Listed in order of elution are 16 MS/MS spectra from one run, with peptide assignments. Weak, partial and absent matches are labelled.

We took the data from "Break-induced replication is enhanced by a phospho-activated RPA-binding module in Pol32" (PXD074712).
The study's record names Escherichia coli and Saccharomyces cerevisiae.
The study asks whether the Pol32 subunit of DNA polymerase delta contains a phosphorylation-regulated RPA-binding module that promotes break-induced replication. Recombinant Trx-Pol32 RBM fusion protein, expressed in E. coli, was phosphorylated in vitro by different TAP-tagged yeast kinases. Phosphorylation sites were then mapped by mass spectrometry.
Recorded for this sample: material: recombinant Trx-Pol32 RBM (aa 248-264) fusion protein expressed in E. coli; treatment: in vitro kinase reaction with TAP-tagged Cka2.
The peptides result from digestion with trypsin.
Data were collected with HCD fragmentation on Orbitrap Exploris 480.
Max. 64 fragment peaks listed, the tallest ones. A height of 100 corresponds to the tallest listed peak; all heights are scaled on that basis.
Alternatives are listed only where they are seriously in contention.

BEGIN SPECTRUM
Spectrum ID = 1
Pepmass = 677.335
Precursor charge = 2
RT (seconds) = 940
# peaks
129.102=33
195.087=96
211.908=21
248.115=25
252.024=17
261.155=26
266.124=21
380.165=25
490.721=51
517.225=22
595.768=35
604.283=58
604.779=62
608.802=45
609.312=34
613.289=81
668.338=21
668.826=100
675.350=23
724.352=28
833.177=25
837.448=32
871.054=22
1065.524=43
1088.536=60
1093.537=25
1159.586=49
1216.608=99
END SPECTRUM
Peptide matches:
1. HGANHLAEQLNK with a sodium ion in place of a proton (+21.982 Da) (unlocalised) (prob. 90%)
Neutral mass: 1352.655 Da
Peak assignments: y_1-H2O (129.10) | b_2 (195.09) | b_3-H2O (248.12) | y_2 (261.16) | b_3 (266.12) | b_4 (380.17) | b_9²⁺ (490.72) | b_5 (517.23) | b_11-NH3²⁺ (595.77) | b_11²⁺ (604.28) | b_11²⁺ 13C (604.78) | y_11²⁺ (608.80) | b_6-NH3 (613.29) | prec-H2O²⁺ (668.34) | prec-NH3²⁺ (668.83) | y_6 (724.35) | y_7 (837.45) | y_9 (1088.54) | y_10 (1159.59) | y_11 (1216.61)

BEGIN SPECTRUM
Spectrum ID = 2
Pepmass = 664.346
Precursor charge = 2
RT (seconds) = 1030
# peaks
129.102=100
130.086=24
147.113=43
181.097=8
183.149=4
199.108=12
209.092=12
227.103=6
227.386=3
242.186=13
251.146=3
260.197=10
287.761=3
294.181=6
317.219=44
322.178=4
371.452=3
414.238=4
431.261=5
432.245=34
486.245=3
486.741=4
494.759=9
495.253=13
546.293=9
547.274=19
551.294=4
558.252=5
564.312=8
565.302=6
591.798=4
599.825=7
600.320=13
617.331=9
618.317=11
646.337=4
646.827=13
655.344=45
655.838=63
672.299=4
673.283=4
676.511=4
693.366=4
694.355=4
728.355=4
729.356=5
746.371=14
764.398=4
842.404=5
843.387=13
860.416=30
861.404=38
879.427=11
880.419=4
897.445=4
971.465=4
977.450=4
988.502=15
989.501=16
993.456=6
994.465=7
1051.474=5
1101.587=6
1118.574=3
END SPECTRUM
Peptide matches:
1. EPIKNEAN(+0.98)NGLK (prob. 60%)
2. EPIKNEANN(+0.98)GLK (prob. 40%)
The fragments leave the site open.
Neutral mass: 1326.677 Da
Peak assignments under the best match: y_1-H2O (129.10) | y_1-NH3 (130.09) | y_1 (147.11) | a_2 (199.11) | b_2-H2O (209.09) | b_2 (227.10) | y_2-H2O (242.19) | y_2 (260.20) | y_3 (317.22) | b_3-H2O (322.18) | y_4-NH3 (414.24) | y_4 (431.26) | y_9-NH3²⁺ (486.25) | y_9²⁺ (494.76) | y_5 (546.29) | y_10²⁺ (551.29) | b_5-H2O (564.31) | b_5-NH3 (565.30) | y_11²⁺ (599.83) | y_6 (617.33) | prec-H2O²⁺ (655.34) | prec-NH3²⁺ (655.84) | b_6-H2O (693.37) | y_7-H2O (728.36) | y_7-NH3 (729.36) | y_7 (746.37) | b_7-H2O (764.40) | y_8-H2O (842.40) | y_8-NH3 (843.39) | y_8 (860.42) | b_8-H2O (879.43) | b_8-NH3 (880.42) | b_8 (897.45) | y_9-NH3 (971.47) | y_9 (988.50) | y_9 13C (989.50) | b_9-H2O (993.46) | b_9-NH3 (994.47) | b_10-NH3 (1051.47) | y_10 (1101.59)

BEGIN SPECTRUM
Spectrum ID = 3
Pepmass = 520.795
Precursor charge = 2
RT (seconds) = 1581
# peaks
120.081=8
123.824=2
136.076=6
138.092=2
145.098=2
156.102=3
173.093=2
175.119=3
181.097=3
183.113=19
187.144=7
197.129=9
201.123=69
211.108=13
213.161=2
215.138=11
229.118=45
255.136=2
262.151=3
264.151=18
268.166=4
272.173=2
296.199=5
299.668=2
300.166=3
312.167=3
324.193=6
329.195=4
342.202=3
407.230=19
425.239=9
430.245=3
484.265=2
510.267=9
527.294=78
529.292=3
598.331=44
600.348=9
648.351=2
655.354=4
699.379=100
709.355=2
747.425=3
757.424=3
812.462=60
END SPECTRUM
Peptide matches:
1. EVITAPTGPR (prob. 90%)
Modified residues: none
Chemical formula: C45H77N13O15
Neutral mass: 1039.575 Da
Peak assignments: internal TA-CO (145.10) | internal TA (173.09) | y_1 (175.12) | internal IT-CO (187.14) | internal IT-H2O (197.13) | a_2 (201.12) | b_2-H2O (211.11) | internal VI (213.16) | internal IT (215.14) | b_2 (229.12) | y_5²⁺ (264.15) | y_2 (272.17) | y_6²⁺ (299.67) | y_3-NH3 (312.17) | b_3-H2O (324.19) | y_3 (329.20) | b_3 (342.20) | b_4-H2O (425.24) | y_4 (430.25) | y_5-NH3 (510.27) | y_5 (527.29) | y_6 (598.33) | y_7 (699.38) | y_8 (812.46)

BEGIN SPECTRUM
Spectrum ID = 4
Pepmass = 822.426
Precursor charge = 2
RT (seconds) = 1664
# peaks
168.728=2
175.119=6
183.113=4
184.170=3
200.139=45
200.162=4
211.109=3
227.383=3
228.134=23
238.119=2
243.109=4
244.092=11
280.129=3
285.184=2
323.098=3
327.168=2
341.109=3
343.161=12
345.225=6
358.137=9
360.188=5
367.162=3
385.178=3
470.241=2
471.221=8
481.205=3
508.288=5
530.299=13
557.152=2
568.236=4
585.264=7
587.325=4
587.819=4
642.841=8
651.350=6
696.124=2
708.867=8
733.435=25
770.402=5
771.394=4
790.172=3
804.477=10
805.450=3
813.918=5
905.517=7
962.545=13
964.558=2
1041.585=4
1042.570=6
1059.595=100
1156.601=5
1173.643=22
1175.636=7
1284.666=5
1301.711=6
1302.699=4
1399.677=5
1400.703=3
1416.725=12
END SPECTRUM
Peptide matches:
1. NIDQNPGTAPKYGIR (prob. 99%)
Modified residues: none
Chemical formula: C71H114N22O23
Neutral mass: 1642.837 Da
Termini: one end was not made by the enzyme
Peak assignments: y_1 (175.12) | a_2 (200.14) | b_2-NH3 (211.11) | b_2 (228.13) | internal QN (243.11) | internal DQ (244.09) | internal PGTA (327.17) | b_3 (343.16) | y_3 (345.23) | internal DQN (358.14) | b_4 (471.22) | y_4 (508.29) | y_10²⁺ (530.30) | b_5-NH3 (568.24) | b_5 (585.26) | y_11²⁺ (587.33) | y_12-NH3²⁺ (642.84) | y_12²⁺ (651.35) | y_13²⁺ (708.87) | y_6 (733.44) | y_7 (804.48) | prec-NH3²⁺ (813.92) | y_8 (905.52) | y_9 (962.55) | y_10-H2O (1041.59) | y_10-NH3 (1042.57) | y_10 (1059.60) | y_11-NH3 (1156.60) | y_11 (1173.64) | y_12-NH3 (1284.67) | y_12 (1301.71) | y_13 (1416.73)

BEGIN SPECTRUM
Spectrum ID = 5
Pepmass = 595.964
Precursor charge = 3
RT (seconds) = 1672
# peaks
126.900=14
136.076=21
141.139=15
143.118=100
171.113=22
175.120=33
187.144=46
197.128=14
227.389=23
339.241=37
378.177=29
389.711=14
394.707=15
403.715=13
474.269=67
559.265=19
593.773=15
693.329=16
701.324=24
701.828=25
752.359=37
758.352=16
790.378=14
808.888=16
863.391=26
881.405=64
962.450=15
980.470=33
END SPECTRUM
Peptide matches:
1. GITINTS(-18.01)HVEYDTPTR (prob. 60%)
2. GITINT(-18.01)SHVEYDTPTR (prob. 25%)
The fragments leave the site open.
Neutral mass: 1784.870 Da
Peak assignments under the best match: imm. Y (136.08) | a_2 (143.12) | b_2 (171.11) | y_1 (175.12) | b_8-H2O²⁺ (394.71) | b_8²⁺ (403.72) | y_4 (474.27) | y_9²⁺ (559.27) | y_10²⁺ (593.77) | y_12²⁺ (701.32) | y_12²⁺ 13C (701.83) | y_6 (752.36) | y_7-H2O (863.39) | y_7 (881.41) | y_8-H2O (962.45) | y_8 (980.47)

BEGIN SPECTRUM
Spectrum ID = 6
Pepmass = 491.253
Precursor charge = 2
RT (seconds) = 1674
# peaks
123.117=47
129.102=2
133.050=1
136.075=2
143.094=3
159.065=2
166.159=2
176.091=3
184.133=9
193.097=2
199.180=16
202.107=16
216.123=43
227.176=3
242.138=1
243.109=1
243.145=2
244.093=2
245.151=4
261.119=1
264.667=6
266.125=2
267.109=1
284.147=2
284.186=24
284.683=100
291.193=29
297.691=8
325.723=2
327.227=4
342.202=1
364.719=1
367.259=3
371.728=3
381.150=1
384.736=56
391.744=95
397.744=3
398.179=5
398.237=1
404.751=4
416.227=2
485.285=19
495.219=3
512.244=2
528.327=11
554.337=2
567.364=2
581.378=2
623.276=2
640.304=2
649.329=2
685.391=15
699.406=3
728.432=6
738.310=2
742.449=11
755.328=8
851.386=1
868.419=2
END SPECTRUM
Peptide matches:
1. LLDLEHQN (prob. 80%)
Neutral mass: 980.491 Da
Peak assignments: a_2 (199.18) | b_2 (227.18) | y_2-H2O (243.11) | y_2-NH3 (244.09) | y_2 (261.12) | b_3 (342.20) | y_3-NH3 (381.15) | y_3 (398.18) | b_7-H2O²⁺ (416.23) | y_5-NH3 (623.28) | y_5 (640.30) | y_6-NH3 (738.31) | y_6 (755.33) | y_7-NH3 (851.39) | y_7 (868.42)

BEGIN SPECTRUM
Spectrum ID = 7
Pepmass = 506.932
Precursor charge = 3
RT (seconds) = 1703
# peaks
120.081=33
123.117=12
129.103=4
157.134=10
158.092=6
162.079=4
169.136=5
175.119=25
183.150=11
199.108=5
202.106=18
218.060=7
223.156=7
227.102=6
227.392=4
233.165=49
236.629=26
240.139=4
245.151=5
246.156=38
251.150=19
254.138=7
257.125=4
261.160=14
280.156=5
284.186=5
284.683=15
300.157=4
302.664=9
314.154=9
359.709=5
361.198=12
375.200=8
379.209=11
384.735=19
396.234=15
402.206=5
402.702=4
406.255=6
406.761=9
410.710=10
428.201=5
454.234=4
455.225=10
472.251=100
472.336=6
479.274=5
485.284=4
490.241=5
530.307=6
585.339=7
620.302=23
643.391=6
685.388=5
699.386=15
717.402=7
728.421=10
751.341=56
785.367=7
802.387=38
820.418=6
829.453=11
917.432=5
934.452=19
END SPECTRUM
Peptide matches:
1. HLQQPLCNIPEAR (prob. 99%)
Modified residues: none
Chemical formula: C65H107N21O19S
Neutral mass: 1517.774 Da
Peak assignments: y_1-NH3 (158.09) | y_1 (175.12) | internal PE-CO (199.11) | internal CN (218.06) | a_2 (223.16) | internal PE (227.10) | y_4²⁺ (236.63) | y_2 (246.16) | b_2 (251.15) | b_4²⁺ (254.14) | internal QQ (257.13) | b_5²⁺ (302.66) | internal PLC (314.15) | b_3-H2O (361.20) | y_3 (375.20) | b_3 (379.21) | b_7²⁺ (410.71) | y_4-H2O (454.23) | y_4-NH3 (455.23) | y_4 (472.25) | b_4-NH3 (490.24) | y_5 (585.34) | y_6 (699.39) | b_6 (717.40) | y_7-NH3 (785.37) | y_7 (802.39) | b_7 (820.42) | b_8-NH3 (917.43) | b_8 (934.45)

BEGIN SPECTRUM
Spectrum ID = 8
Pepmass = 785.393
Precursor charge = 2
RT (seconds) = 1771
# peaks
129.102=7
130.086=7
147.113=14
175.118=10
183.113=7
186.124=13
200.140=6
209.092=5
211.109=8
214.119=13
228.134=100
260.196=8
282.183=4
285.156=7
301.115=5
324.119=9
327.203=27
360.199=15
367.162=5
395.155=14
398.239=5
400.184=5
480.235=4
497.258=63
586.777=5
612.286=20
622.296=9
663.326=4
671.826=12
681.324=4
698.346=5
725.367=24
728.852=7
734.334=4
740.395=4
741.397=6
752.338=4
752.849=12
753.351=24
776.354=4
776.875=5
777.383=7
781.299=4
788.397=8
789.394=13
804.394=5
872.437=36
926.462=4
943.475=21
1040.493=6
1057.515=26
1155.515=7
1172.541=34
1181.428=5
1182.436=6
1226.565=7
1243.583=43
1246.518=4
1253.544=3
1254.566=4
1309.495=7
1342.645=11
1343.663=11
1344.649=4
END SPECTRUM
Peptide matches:
1. INVADNAFLDHGQR (prob. 99%)
Modified residues: none
Chemical formula: C67H104N22O22
Neutral mass: 1568.771 Da
Termini: one end was not made by the enzyme
Peak assignments: y_1 (175.12) | internal NV-CO (186.12) | a_2 (200.14) | b_2-NH3 (211.11) | internal NV (214.12) | b_2 (228.13) | internal NVA (285.16) | internal ADN (301.12) | b_3 (327.20) | y_3 (360.20) | b_4 (398.24) | internal NVAD (400.18) | y_4-NH3 (480.24) | y_4 (497.26) | y_10²⁺ (586.78) | y_5 (612.29) | y_11²⁺ (622.30) | y_12²⁺ (671.83) | b_7-NH3 (681.32) | b_7 (698.35) | y_6 (725.37) | y_13²⁺ (728.85) | prec-NH3²⁺ (776.88) | prec-NH3²⁺ 13C (777.38) | y_7 (872.44) | y_8 (943.48) | y_9-NH3 (1040.49) | y_9 (1057.52) | y_10-NH3 (1155.52) | y_10 (1172.54) | y_11-NH3 (1226.57) | y_11 (1243.58) | y_12 (1342.65)

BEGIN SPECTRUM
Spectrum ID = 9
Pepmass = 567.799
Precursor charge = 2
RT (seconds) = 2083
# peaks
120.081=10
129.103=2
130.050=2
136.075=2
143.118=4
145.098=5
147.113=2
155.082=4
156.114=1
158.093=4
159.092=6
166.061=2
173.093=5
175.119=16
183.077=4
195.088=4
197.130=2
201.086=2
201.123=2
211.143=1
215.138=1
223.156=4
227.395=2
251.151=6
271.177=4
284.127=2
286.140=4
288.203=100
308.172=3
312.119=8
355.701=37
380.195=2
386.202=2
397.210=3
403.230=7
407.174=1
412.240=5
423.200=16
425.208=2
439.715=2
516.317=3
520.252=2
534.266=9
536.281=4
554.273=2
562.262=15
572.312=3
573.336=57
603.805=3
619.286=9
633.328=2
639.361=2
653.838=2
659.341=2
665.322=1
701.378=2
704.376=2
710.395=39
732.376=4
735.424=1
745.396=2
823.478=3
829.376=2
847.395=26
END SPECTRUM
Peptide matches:
1. EAE(-18.01)IHGIDLR (prob. 80%)
2. E(-18.01)AEIHGIDLR (prob. 5%)
The fragments leave the site open.
Neutral mass: 1133.583 Da
Peak assignments under the best match: y_1-NH3 (158.09) | a_2 (173.09) | y_1 (175.12) | b_2-H2O (183.08) | internal HG (195.09) | b_2 (201.09) | internal IH-CO (223.16) | internal IH (251.15) | y_2-NH3 (271.18) | a_3 (284.13) | internal GID (286.14) | y_2 (288.20) | internal IHG (308.17) | b_3 (312.12) | y_6²⁺ (355.70) | y_3-NH3 (386.20) | y_3 (403.23) | y_7²⁺ (412.24) | internal HGID (423.20) | y_4 (516.32) | a_5 (534.27) | b_5 (562.26) | y_5 (573.34) | b_6 (619.29) | y_6 (710.40) | y_7 (823.48) | b_8 (847.40)

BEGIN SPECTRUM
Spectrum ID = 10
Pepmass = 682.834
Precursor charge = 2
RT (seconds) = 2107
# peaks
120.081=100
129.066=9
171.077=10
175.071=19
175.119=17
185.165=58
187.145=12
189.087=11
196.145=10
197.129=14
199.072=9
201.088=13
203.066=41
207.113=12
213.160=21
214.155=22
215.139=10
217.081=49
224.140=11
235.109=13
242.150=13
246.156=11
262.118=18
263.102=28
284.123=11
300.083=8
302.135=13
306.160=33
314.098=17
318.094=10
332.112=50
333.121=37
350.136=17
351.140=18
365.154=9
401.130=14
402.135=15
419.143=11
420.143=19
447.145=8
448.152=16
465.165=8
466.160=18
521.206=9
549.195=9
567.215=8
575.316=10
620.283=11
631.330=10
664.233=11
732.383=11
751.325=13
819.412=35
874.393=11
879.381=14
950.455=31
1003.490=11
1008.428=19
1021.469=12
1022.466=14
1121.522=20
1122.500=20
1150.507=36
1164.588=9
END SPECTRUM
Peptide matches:
1. AETLMSTWQAAR (prob. 90%)
Modified residues: none
Chemical formula: C58H93N17O19S
Neutral mass: 1363.653 Da
Termini: one end was not made by the enzyme
Peak assignments: y_1 (175.12) | b_2 (201.09) | y_2 (246.16) | b_3-H2O (284.12) | b_3 (302.14) | y_5 (631.33) | y_6 (732.38) | y_7 (819.41) | y_8 (950.46) | y_10 (1164.59)

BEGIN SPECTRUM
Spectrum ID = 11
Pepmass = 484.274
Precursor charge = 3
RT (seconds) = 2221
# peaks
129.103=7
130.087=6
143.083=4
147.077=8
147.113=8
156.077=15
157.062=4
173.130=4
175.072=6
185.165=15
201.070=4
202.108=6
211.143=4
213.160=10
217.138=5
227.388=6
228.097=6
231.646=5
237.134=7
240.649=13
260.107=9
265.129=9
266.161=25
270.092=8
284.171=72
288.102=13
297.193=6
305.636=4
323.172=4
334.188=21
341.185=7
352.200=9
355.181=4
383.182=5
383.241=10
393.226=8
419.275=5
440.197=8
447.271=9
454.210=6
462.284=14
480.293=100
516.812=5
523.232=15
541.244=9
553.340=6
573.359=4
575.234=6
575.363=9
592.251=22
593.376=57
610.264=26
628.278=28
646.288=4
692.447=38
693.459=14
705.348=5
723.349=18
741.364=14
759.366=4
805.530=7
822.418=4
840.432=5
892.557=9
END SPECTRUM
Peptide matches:
1. SSMLGT(-18.01)SLVLPVHK (prob. 65%)
2. S(-18.01)SMLGTSLVLPVHK (prob. 10%)
3. SS(-18.01)MLGTSLVLPVHK (prob. 10%)
The fragments leave the site open.
Neutral mass: 1449.800 Da
Peak assignments under the best match: y_1-H2O (129.10) | y_1-NH3 (130.09) | a_2 (147.08) | y_1 (147.11) | b_2-H2O (157.06) | b_2 (175.07) | internal LV-CO (185.17) | internal LP (211.14) | internal LV (213.16) | internal GT(-18.01)S (228.10) | internal VH (237.13) | y_4²⁺ (240.65) | y_2-H2O (266.16) | y_2 (284.17) | b_3-H2O (288.10) | y_5²⁺ (297.19) | internal PVH (334.19) | internal LGT(-18.01)S (341.19) | y_3 (383.24) | internal LPVH (447.27) | y_4-H2O (462.28) | y_4 (480.29) | y_10²⁺ (516.81) | b_6-H2O (541.24) | y_11²⁺ (573.36) | y_5 (593.38) | b_7-H2O (628.28) | b_7 (646.29) | y_6 (692.45) | b_8-H2O (741.36) | b_8 (759.37) | y_7 (805.53) | b_9-H2O (840.43) | y_8 (892.56)

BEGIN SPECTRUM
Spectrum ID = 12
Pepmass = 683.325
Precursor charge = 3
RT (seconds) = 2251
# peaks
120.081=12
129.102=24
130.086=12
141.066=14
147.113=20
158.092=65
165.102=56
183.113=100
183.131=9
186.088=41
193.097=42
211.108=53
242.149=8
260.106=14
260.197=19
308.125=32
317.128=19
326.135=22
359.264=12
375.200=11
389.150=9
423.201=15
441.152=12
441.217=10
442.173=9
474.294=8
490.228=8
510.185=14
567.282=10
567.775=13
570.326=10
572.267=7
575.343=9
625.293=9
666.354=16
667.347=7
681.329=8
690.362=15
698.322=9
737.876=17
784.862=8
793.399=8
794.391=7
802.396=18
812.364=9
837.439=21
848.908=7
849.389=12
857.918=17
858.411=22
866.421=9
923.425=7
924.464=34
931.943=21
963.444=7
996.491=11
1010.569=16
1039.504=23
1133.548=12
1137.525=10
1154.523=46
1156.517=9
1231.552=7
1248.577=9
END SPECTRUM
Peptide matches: unknown
Neutral mass: 2046.953 Da

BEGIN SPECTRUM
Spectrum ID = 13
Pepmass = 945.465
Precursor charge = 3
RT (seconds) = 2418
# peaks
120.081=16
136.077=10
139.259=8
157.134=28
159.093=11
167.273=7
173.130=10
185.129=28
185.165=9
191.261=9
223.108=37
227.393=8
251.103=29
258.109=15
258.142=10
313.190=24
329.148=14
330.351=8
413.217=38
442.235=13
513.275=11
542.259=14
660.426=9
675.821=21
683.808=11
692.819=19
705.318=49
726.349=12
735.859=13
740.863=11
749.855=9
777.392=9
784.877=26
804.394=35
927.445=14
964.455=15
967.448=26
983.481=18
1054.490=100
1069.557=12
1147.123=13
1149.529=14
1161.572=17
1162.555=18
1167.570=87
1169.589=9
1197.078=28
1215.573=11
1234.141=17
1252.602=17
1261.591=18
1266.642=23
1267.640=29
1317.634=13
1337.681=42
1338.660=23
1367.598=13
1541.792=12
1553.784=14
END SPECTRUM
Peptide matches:
1. LAQEATQQHGTQGFAVLSYVYEHEK (prob. 99%)
Modified residues: none
Chemical formula: C126H188N34O41
Neutral mass: 2833.373 Da
Termini: one end was not made by the enzyme
Peak assignments: imm. F (120.08) | imm. Y (136.08) | a_2 (157.13) | b_2 (185.13) | internal SY-CO (223.11) | internal SY (251.10) | internal QE (258.11) | y_2-H2O (258.14) | b_3 (313.19) | internal AQE (329.15) | y_3 (413.22) | b_4 (442.24) | b_5 (513.28) | y_4 (542.26) | b_13²⁺ (675.82) | y_5 (705.32) | b_15²⁺ (784.88) | y_6 (804.39) | y_7 (967.45) | y_8 (1054.49) | y_20²⁺ (1161.57) | y_9 (1167.57) | y_21²⁺ (1197.08) | y_22-H2O²⁺ (1252.60) | y_22²⁺ (1261.59) | y_10 (1266.64) | y_10 13C (1267.64) | y_11 (1337.68) | y_13 (1541.79)

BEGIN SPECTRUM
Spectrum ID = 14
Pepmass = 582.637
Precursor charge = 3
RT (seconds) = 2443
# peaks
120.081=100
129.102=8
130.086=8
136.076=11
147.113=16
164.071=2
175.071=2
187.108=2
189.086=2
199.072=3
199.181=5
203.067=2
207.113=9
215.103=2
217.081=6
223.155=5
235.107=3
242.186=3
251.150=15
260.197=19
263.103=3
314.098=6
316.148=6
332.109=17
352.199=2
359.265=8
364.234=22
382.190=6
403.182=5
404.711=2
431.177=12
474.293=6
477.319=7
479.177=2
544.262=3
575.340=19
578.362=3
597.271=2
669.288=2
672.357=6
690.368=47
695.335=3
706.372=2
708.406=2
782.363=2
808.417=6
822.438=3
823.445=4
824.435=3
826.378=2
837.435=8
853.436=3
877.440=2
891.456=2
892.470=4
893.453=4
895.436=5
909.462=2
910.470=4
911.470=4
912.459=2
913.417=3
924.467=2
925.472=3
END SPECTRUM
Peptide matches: unknown
Neutral mass: 1744.889 Da

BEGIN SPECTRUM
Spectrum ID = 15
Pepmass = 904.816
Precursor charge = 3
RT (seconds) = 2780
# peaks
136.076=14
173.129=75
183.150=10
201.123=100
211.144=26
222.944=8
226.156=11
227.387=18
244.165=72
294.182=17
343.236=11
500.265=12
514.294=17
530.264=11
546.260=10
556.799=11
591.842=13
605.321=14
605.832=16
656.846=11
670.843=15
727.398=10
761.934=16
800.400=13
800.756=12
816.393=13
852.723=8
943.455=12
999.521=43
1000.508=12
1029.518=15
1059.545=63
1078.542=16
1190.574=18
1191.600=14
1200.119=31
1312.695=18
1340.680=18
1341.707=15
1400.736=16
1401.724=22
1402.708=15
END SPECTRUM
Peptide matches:
1. SLLPTLLHYHHPLMPGYLDGNVPK (prob. 90%)
Modified residues: none
Chemical formula: C127H194N32O32S
Neutral mass: 2711.426 Da
Termini: one end was not made by the enzyme
Peak assignments: imm. Y (136.08) | a_2 (173.13) | internal LP-CO (183.15) | b_2 (201.12) | internal LP (211.14) | y_2-H2O (226.16) | y_2 (244.17) | y_3 (343.24) | y_5 (514.29) | b_13²⁺ (761.93) | y_10 (1059.55) | y_11 (1190.57) | y_21-NH3²⁺ (1191.60) | y_21²⁺ (1200.12) | b_11 (1312.70) | y_13 (1400.74)

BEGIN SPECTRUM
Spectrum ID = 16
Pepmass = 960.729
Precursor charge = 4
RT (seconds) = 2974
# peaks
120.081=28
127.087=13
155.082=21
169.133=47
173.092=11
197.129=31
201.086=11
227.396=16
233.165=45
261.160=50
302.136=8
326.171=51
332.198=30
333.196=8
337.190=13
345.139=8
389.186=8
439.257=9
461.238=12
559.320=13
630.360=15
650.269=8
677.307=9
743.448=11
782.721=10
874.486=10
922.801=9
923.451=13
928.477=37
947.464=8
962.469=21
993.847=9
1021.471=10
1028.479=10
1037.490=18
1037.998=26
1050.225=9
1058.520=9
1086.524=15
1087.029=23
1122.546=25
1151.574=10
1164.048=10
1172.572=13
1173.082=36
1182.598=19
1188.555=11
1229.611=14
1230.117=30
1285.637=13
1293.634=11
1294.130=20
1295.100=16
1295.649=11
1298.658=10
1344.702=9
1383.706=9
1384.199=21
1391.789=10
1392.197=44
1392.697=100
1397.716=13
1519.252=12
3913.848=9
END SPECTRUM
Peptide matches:
1. FLAETDQGPVPVEITAVED(-18.01)DHVVVDGNHMLAGQNLK (prob. 10%)
2. FLAETDQGPVPVEITAVEDD(-18.01)HVVVDGNHMLAGQNLK (prob. 10%)
3. FLAETDQGPVPVEITAVE(-18.01)DDHVVVDGNHMLAGQNLK (prob. 10%)
4. FLAETDQGPVPVEITAVEDDHVVVD(-18.01)GNHMLAGQNLK (prob. 10%)
The fragments leave the site open.
Neutral mass: 3838.887 Da
Peak assignments under the best match: imm. F (120.08) | a_2 (233.17) | b_2 (261.16) | internal AET (302.14) | internal PVE (326.17) | b_3 (332.20) | internal TDQ (345.14) | internal PVEI (439.26) | b_4 (461.24) | y_5 (559.32) | y_6 (630.36) | b_6 (677.31) | y_7 (743.45) | y_8 (874.49) | y_19-NH3²⁺ (1028.48) | b_10 (1058.52) | y_20²⁺ (1086.52) | y_20²⁺ 13C (1087.03) | b_22-H2O²⁺ (1164.05) | y_22²⁺ (1172.57) | b_22²⁺ (1173.08) | y_11 (1182.60) | y_24²⁺ (1293.63) | y_24²⁺ 13C (1294.13) | b_13 (1383.71)